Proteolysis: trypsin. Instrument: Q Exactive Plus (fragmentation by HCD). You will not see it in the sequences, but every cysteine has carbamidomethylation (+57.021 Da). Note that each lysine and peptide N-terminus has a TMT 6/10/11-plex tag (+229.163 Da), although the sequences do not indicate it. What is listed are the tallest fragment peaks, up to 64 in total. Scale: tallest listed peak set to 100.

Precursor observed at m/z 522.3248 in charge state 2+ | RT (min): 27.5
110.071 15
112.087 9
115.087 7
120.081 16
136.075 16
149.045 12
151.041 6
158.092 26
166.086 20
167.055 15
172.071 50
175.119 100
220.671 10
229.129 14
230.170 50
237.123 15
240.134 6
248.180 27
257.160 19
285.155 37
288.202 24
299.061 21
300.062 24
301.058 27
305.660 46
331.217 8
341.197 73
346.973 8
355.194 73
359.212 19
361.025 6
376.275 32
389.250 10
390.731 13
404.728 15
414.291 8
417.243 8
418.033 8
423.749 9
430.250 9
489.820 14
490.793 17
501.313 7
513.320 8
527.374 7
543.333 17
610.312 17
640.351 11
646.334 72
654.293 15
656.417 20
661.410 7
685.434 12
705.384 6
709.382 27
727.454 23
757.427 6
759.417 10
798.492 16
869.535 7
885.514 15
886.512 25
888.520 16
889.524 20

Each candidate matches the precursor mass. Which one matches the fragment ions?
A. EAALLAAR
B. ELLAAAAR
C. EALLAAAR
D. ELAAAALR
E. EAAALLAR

C
How many b and y ions match? 7 for A, 7 for B, 10 for C, 7 for D and 6 for E.

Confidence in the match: 99%
Marked peaks: 112.087 = imm R-NH3 | 158.092 = y1-NH3 | 175.119 = y1 | 229.129 = y2-NH3 | 230.170 = whole tag | 331.217 = a1 | 359.212 = b1 | 430.250 = b2 | 501.313 = y5 | 513.320 = precursor-H2O++ | 543.333 = b3 | 656.417 = b4 | 685.434 = y7 | 727.454 = b5 | 798.492 = b6 | 869.535 = b7